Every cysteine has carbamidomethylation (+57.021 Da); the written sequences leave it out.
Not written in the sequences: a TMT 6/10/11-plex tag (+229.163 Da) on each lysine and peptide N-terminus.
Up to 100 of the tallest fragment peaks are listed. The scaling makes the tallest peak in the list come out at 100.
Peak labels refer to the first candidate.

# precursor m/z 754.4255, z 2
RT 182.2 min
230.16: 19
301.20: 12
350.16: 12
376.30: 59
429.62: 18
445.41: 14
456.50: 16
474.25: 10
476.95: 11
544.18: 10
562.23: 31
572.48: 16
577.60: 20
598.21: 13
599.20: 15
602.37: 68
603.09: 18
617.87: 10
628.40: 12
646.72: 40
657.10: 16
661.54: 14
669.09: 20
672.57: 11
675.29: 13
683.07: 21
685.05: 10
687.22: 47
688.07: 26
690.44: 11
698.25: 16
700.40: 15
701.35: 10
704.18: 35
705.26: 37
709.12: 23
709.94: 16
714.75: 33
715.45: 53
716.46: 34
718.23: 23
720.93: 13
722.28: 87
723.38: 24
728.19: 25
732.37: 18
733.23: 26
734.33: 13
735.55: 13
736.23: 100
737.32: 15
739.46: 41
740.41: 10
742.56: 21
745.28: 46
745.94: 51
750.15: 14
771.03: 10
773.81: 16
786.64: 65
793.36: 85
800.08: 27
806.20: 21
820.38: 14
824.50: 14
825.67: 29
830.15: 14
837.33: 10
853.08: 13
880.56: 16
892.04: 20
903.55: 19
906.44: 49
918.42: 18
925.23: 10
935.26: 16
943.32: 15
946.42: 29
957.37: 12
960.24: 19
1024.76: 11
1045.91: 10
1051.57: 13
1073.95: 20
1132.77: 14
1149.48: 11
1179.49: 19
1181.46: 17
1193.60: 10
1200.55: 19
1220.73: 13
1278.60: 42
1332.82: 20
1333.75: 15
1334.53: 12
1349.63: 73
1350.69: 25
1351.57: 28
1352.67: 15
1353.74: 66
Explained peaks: y1 376.30 | b2 474.25 | y2 562.23 | b3 602.37 | y3-H2O 704.18 | b4 715.45 | y3 722.28 | y3 isotope 723.38 | parent-H2O++ 745.28 | b5 786.64 | y4 793.36 | y5 906.44 | b6 946.42 | y7 1181.46
Best candidate: PFQIACWK (high, 99%)
Mods: only the fixed ones
Elemental formula: C66[13C]8H112N14[15N]2O15S
Error: -3.9 ppm
Share of listed intensity explained: 27%
Taxon: Rattus norvegicus
Specificity: one end was not made by the enzyme

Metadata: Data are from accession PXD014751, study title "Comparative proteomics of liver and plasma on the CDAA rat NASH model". Source organism: Rattus norvegicus. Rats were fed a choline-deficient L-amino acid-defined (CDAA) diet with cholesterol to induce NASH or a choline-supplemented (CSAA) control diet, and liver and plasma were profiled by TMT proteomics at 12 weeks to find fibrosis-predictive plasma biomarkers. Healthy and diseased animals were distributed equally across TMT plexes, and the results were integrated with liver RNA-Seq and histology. Liver homogenised, or plasma depleted of six abundant proteins; SDS denaturation, TCEP/iodoacetamide, acetone precipitation, trypsin/LysC digest, TMT labelling, high-pH reversed-phase fractionation into 8 fractions; nanoLC C18 75 cm, Orbitrap Fusion Lumos SPS-MS3. Recorded for this sample: strain: Han Wistar (RjHan:WI); time: 12 weeks on diet; diet: CDAA and CSAA animals mixed in one TMT plex. Protein digestion was performed with trypsin. Instrument: Orbitrap Fusion Lumos (fragmentation by CID). Low-resolution MS/MS; allow 0.5 m/z on fragment masses.